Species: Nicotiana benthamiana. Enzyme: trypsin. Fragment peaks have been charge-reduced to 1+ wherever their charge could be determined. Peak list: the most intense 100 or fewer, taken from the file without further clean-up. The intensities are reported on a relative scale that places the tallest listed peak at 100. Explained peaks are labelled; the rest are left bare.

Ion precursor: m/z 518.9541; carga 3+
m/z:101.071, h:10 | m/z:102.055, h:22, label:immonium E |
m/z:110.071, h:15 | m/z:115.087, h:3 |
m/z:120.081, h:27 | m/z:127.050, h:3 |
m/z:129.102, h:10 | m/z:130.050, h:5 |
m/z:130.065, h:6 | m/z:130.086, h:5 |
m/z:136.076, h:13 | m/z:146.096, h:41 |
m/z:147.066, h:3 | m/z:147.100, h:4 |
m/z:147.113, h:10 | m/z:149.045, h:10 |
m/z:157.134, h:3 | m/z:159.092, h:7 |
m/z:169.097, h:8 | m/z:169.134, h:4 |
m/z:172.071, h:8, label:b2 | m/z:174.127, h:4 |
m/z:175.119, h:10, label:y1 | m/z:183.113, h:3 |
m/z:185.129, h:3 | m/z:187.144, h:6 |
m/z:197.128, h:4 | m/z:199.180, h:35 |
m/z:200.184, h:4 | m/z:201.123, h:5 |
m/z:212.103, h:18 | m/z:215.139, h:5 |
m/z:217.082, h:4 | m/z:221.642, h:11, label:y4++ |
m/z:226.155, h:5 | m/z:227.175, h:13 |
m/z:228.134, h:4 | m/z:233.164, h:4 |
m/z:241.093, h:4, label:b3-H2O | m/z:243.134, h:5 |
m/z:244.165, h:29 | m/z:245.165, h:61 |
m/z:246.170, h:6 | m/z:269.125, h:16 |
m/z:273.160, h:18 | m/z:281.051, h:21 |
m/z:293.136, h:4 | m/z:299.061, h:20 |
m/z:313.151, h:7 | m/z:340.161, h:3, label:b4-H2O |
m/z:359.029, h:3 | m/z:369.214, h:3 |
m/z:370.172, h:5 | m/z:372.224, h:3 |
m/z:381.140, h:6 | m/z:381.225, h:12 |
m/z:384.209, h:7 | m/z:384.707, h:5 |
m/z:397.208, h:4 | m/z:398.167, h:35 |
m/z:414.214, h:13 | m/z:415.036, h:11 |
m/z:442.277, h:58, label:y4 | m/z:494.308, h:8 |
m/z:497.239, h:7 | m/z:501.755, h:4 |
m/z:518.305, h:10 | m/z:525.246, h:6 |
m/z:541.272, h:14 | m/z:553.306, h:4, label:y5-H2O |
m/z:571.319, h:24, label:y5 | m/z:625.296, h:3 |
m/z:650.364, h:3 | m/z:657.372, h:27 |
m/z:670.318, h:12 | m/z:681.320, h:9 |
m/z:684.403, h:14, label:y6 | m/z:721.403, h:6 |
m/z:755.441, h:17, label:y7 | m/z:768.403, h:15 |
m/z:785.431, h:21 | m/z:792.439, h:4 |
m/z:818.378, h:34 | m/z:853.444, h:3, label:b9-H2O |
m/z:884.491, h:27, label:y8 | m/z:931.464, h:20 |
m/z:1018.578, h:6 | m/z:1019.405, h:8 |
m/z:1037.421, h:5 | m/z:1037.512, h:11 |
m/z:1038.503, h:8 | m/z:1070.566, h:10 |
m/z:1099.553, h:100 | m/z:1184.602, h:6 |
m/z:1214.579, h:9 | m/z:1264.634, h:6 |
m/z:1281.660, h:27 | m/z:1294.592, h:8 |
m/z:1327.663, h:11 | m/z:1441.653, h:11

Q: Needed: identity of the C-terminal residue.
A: R = arginine.

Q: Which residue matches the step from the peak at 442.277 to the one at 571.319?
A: Gap 129.042: glutamate (E), residue mass 129.043.

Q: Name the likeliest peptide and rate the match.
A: GNSVVTIEALEPVAR [99%]

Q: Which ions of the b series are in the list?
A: b2.

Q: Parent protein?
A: Small nuclear ribonucleoprotein G (LOC104242149, A0A1U7XTU2, Nicotiana sylvestris), residues 64 to 78; it is shared, with other genes numbering 1.

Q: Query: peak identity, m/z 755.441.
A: Peak m/z 755.441 -> y7: the last 7 residues (ALEPVAR), charge 1+.

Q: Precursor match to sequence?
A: The calculated m/z equals 518.9544; accordingly, the error equals -0.5 ppm.